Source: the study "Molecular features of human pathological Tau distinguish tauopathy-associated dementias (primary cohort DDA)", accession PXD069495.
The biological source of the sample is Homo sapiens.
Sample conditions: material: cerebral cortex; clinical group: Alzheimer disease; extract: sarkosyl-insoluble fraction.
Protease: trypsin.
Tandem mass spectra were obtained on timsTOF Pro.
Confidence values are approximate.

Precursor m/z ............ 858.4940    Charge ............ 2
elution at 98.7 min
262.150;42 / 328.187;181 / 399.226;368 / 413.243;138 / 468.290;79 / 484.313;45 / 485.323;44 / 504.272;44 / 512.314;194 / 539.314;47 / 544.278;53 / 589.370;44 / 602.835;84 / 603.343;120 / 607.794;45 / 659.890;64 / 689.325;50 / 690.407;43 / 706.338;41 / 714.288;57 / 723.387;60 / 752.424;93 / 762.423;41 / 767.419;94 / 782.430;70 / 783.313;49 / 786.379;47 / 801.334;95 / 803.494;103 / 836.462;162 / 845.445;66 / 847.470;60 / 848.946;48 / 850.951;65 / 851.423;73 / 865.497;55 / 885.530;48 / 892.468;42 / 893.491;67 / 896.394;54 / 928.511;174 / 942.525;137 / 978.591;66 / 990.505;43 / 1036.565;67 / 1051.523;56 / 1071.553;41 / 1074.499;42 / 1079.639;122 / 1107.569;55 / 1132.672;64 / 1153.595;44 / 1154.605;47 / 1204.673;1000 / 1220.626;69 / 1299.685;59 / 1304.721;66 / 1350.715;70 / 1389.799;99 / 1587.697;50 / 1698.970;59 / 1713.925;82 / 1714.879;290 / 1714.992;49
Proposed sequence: DLVALPASLISQIGYR, 90%
Calculated monoisotopic mass: 1714.9618 Da; Error: +6.8 ppm; Protein's organism: Homo sapiens; Residues the ladder does not order: D1-V3, P6-A7, S11-R16
Identified fragments:
328.187 b3
399.226 b4
484.313 a5
512.314 b5
602.835 y11++
706.338 y6-NH3
723.387 y6
767.419 b8
836.462 y7
1036.565 y9
1204.673 y11
1304.721 b13-NH3